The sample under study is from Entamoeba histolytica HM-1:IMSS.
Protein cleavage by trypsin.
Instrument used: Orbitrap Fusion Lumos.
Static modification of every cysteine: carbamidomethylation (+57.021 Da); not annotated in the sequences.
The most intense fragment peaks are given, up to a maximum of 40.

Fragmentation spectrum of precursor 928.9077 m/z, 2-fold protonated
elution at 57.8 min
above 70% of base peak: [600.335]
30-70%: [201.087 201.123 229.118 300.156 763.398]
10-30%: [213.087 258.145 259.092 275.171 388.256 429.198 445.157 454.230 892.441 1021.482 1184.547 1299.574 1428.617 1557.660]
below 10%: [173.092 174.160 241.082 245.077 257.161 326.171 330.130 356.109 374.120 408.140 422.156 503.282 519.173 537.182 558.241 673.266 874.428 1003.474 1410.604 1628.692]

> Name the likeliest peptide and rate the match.
DLAEEDYEEYPDIQK
Posterior probability: 99%
Competing matches: none in contention

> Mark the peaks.
275.171 y2; 388.256 y3; 503.282 y4; 600.335 y5; 763.398 y6; 892.441 y7; 1021.482 y8; 1184.547 y9; 1299.574 y10; 1428.617 y11; 1557.660 y12; 1628.692 y13; 229.118 b2; 300.156 b3; 429.198 b4; 558.241 b5; 673.266 b6; 257.161 y2-H2O; 258.145 y2-NH3; 874.428 y7-H2O; 1003.474 y8-H2O; 1410.604 y11-H2O; 201.123 a2; 173.092 int. AE-CO; 201.087 int. AE; 213.087 int. PD; 241.082 int. EE-H2O; 245.077 int. ED; 259.092 int. EE; 326.171 int. PDI; 330.130 int. AEE; 356.109 int. EED-H2O; 374.120 int. EED; 408.140 int. EDY; 422.156 int. YEE; 445.157 int. AEED; 454.230 int. PDIQ; 537.182 int. EEDY

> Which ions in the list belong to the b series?
b2, b3, b4, b5 and b6.